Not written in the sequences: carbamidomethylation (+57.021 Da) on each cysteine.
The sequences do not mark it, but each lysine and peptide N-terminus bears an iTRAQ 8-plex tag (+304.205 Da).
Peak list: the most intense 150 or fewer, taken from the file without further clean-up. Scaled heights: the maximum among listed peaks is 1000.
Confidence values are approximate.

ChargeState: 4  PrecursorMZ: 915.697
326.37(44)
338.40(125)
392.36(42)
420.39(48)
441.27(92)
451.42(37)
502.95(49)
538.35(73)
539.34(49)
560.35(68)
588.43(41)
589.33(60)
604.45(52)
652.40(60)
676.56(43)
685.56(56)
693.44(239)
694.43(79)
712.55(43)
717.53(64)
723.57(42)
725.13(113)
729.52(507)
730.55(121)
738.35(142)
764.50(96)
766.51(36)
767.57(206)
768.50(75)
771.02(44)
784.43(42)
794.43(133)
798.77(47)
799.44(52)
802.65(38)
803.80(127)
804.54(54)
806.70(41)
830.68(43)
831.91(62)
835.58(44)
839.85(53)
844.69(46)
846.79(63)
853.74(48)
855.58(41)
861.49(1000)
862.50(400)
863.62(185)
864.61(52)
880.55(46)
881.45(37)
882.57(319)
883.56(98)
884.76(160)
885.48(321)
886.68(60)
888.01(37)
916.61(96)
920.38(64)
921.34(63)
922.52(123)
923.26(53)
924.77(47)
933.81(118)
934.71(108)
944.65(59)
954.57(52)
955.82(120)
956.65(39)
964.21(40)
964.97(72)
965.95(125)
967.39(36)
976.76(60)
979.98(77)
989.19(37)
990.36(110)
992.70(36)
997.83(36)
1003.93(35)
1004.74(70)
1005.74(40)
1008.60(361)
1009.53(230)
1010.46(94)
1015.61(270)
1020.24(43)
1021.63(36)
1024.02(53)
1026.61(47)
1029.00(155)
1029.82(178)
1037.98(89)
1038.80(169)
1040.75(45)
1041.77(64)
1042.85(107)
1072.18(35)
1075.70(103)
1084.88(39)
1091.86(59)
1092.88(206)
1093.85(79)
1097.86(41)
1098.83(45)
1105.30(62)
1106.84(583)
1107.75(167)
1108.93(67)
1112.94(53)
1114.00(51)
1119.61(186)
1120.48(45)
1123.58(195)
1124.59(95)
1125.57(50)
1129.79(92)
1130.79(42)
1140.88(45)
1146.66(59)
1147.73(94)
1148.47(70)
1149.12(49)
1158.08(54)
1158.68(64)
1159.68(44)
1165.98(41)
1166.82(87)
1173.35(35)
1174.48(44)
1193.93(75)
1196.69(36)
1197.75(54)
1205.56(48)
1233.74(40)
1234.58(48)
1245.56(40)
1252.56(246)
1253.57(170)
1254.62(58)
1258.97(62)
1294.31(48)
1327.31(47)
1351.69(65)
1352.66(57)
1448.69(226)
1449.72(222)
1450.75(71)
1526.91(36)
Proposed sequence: SFLDDFESKYSFHPVEDFPAPEEYR
Est. probability: 0.99
Also possible: none in contention
Modified residues: only the fixed ones | Theoretical neutral mass: 3658.7718 Da | Share of listed intensity explained: 37% | Bonds covered: 13 of 24 | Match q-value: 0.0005 | Order taken from the database: F2-D4, F6-E7, S8-H13, P21-E23, Y24-R25
Annotation: y2 338.40, b1 392.36, y5 693.44, y5 iso1 694.43, y12++ 725.13, b13+++ 738.35, y6 764.50, b4 767.57, b4 iso1 768.50, b15+++ 803.80, y7 861.49, y7 iso1 862.50, b5 882.57, b5 iso1 883.56, y8 1008.60, y8 iso1 1009.53, b13++ 1106.84, y9 1123.58, y9 iso1 1124.59, b7 1158.68, b7 iso1 1159.68, y10 1252.56, y10 iso1 1253.57, y11 1351.69, y11 iso1 1352.66, y12 or b19++ 1448.69

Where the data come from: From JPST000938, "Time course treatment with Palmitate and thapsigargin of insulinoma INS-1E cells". The material is from Rattus rattus. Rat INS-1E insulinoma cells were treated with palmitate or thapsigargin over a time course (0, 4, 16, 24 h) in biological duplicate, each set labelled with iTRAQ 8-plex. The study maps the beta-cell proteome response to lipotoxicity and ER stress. Sample details: material: INS-1E insulinoma cells; strain: INS-1E. Proteins were subjected to digestion with trypsin. The peptide ions were fragmented by CID; the mass spectrometer was LTQ Orbitrap Velos. The fragment scans are low resolution (about ±0.5 m/z).